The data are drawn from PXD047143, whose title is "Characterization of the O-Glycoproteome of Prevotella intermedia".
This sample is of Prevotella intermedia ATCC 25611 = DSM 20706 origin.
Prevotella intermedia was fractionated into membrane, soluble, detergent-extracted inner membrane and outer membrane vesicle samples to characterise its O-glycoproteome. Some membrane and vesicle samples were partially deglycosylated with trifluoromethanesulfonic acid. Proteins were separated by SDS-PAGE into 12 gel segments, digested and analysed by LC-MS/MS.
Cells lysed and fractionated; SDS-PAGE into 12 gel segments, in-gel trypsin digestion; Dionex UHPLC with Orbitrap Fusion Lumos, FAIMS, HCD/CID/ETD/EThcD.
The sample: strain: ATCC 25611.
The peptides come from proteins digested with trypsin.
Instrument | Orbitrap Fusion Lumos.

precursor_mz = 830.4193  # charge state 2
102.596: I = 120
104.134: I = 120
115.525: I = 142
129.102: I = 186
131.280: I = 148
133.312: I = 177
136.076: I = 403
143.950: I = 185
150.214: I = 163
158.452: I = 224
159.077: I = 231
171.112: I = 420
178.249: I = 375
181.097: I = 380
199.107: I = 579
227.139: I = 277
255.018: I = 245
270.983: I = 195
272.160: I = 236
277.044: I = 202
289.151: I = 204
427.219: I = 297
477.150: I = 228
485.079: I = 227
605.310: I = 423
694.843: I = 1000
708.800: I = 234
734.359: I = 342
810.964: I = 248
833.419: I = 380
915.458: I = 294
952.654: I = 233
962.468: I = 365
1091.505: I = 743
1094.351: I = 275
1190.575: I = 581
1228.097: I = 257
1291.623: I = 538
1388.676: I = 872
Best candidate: SALPTVEEVEEELSK [99%]
Modifications: none; Matched intensity: 59%; Observed mass: 1658.824 Da
Assignments: 129.102 -> y1-H2O+, 159.077 -> b2+, 171.112 -> int(PT-CO), 181.097 -> int(PT-H2O), 199.107 -> int(PT), 272.160 -> b3+, 427.219 -> int(PTVE), 605.310 -> y5+, 694.843 -> y12++, 734.359 -> y6+, 833.419 -> y7+, 962.468 -> y8+, 1091.505 -> y9+, 1190.575 -> y10+, 1291.623 -> y11+, 1388.676 -> y12+